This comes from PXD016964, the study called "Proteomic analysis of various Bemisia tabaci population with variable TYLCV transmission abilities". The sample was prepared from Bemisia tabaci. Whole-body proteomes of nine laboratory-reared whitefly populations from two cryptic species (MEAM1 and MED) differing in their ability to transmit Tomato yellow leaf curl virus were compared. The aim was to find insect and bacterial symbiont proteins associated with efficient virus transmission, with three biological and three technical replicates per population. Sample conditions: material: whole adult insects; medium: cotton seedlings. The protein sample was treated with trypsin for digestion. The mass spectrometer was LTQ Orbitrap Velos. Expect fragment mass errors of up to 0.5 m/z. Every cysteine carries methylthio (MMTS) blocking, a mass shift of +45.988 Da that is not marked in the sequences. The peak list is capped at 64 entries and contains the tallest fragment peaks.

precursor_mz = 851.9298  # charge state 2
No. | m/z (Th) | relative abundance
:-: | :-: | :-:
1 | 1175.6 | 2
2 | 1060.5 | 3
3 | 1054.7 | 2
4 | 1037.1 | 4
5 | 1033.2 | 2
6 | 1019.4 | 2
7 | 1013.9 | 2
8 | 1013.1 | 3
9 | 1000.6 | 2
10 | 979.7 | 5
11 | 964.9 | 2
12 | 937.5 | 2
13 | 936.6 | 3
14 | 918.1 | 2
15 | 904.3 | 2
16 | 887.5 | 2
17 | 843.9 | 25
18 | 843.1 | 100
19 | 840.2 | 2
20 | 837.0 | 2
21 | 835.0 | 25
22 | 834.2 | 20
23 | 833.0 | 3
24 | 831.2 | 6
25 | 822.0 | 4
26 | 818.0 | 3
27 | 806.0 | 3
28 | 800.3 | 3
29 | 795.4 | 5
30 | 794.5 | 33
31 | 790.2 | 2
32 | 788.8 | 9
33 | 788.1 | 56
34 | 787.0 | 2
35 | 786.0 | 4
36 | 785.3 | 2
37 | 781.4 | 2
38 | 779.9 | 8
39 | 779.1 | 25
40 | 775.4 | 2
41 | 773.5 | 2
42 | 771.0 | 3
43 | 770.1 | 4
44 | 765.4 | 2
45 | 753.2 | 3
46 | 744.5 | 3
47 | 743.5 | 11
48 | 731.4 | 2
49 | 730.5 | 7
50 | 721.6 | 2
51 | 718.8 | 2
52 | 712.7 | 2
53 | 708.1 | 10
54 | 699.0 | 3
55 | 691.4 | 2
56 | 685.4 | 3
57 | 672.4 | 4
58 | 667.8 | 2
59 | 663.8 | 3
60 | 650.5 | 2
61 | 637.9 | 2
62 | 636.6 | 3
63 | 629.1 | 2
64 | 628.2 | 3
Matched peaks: 775.4 y9; 794.5 y15++; 743.5 b14++; 779.1 b15++; 843.1 p-H2O++
Sequence: DRLREEEMAAAAAAAK (secure)
Share of listed intensity explained: 37% | Backbone bonds with an ion: 4 of 15 | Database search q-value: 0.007 | Organism: Bemisia tabaci